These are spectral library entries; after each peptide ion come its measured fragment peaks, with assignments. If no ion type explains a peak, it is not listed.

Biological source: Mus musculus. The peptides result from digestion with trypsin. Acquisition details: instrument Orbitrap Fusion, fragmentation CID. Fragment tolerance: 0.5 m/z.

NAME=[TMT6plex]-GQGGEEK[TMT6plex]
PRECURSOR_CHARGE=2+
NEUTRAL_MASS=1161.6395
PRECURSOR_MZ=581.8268
287.3 (0.106) b1
376.4 (0.376) y1
387.4 (0.060) a2
415.4 (0.228) b2
505.4 (0.397) y2
506.5 (0.071) y2 iso1
529.2 (0.124) b4
573.0 (1.000) p-H2O++
634.4 (0.076) y3
658.3 (0.267) b5
659.3 (0.053) b5 iso1
691.4 (0.114) y4
748.6 (0.339) y5
787.3 (0.256) b6
788.4 (0.062) b6 iso1
876.4 (0.060) y6
END
Estimated confidence: 0.99

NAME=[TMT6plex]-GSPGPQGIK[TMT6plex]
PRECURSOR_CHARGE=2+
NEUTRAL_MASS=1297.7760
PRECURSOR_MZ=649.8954
287.3 (0.176) b1
346.4 (0.293) a2
374.4 (0.621) b2
375.3 (0.131) b2 iso1
376.3 (0.528) y1
377.4 (0.137) y1 iso1
386.3 (0.099) y5++
463.7 (0.299) y7++
489.5 (0.141) y2
507.2 (0.073) y8++
546.5 (0.302) y3
547.5 (0.135) y3 iso1
625.4 (0.088) b5
641.2 (1.000) p-H2O++
753.3 (0.177) b6
771.5 (0.174) y5
828.5 (0.074) y6
923.5 (0.329) b8
924.4 (0.156) b8 iso1
925.5 (0.846) y7
926.5 (0.280) y7 iso1
1012.5 (0.073) y8
END
Estimated confidence: 0.99

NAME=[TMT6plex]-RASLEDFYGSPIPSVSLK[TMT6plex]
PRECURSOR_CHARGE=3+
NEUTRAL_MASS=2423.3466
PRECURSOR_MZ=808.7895
376.3 (0.090) y1
377.5 (0.023) y1 iso1
430.6 (0.256) y6++
451.5 (0.209) b6++
489.5 (0.060) y2
576.5 (0.202) y3
577.5 (0.042) y3 iso1
606.4 (0.042) b8++
669.7 (0.100) b10-H2O++
675.5 (0.082) y4
676.6 (0.023) y4 iso1
678.3 (0.147) b10++
726.8 (0.045) b11++
783.8 (1.000) b12++
786.3 (0.020) b5
859.5 (0.523) y6
860.5 (0.222) y6 iso1
901.5 (0.034) b6
925.1 (0.088) b15++
1565.5 (0.081) b12
1566.5 (0.077) b12 iso1
END
Estimated confidence: 0.99

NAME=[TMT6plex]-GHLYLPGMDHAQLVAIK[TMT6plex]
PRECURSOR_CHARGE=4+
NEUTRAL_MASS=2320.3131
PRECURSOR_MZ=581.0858
351.0 (0.529) b4++
376.4 (0.941) y1
377.4 (0.188) y1 iso1
407.6 (0.600) b5++
489.4 (0.356) y2
537.4 (0.312) b3
555.3 (0.559) y8++ or b13+++
560.5 (0.546) y3
561.5 (0.169) y3 iso1
612.0 (0.520) b15+++
659.6 (0.126) y4
700.4 (0.109) b4
755.0 (1.000) y12++
813.4 (0.190) b5
832.4 (0.524) b13++
917.4 (0.195) b15++
END
Estimated confidence: 0.99